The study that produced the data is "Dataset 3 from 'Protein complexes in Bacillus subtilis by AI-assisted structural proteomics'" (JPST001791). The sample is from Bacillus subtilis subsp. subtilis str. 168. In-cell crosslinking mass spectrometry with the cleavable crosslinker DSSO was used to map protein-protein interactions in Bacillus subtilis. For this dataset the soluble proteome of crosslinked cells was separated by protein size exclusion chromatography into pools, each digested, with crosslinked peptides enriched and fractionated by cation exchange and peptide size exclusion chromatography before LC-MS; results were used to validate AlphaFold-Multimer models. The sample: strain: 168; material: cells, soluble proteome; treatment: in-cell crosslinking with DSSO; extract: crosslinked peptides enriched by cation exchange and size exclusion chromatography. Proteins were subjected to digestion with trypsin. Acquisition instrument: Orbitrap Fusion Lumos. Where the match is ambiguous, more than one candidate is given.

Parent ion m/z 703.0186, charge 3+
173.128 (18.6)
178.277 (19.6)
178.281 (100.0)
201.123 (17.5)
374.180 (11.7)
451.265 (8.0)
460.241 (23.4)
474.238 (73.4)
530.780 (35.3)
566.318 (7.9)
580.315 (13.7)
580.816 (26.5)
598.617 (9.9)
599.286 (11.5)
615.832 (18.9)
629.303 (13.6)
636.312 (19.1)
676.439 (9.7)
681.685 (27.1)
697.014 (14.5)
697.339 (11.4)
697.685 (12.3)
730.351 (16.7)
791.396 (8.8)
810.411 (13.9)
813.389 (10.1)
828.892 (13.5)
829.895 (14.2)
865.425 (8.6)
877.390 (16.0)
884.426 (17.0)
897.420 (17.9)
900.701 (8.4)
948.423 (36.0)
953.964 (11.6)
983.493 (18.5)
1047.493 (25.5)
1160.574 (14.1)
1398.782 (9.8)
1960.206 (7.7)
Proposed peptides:
1. SIIHNSSAHIVAM[Oxidation]TGSYFR [99%]
Elemental formula: C92H143N27O28S
Calculated mass: 2106.0317 Da
Precursor mass error: +1.1 ppm
Matched intensity: 65%
Backbone bonds with an ion: 10 of 18
Protein: Putative ATP-dependent helicase YeeB (yeeB, O34469)
Precursor neutral mass: 2106.034 Da
Order not fixed by the main ion series: S1-I2, N5-A8, G15-R19
Peak annotations:
- b9 2+, 474.238
- y8, 948.423
- b10 2+, 530.780
- precursor-CH4SO 3+, 681.685
- y9, 1047.493
- y17 3+, 636.312
- b12 2+, 615.832
- a2, 173.128
- y9-CH4SO, 983.493
- y16 2+, 897.420
- b2, 201.123
- b17-H2O 2+, 884.426
- y6, 730.351
- y7, 877.390
- precursor-H2O 3+, 697.014
- y10, 1160.574
- b8, 810.411
- b11 2+, 580.315
- y5, 629.303
- y15 2+, 828.892
- y17 2+, 953.964
- precursor-NH3 3+, 697.339
- y7-CH4SO, 813.389
- y16 3+, 598.617
- y16-CH4SO 2+, 865.425
- b4, 451.265